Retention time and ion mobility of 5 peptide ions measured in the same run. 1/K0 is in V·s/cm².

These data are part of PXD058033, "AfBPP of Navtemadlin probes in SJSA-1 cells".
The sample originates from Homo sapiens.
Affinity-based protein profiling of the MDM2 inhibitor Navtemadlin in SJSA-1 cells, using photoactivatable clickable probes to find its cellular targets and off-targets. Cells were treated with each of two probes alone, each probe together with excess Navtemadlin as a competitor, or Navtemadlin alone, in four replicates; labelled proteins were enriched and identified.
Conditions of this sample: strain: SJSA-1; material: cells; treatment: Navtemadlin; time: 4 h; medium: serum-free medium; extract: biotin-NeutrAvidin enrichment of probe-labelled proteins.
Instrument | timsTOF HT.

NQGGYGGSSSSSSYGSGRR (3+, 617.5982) RT 2.9 min; 1/K0 = 0.893
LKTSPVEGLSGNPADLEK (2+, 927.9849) RT 9.9 min; 1/K0 = 1.171
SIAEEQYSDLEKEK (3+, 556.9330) RT 7.8 min; 1/K0 = 0.884
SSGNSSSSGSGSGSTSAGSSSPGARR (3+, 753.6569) RT 2.0 min; 1/K0 = 0.891
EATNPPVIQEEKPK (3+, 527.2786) RT 5.6 min; 1/K0 = 0.913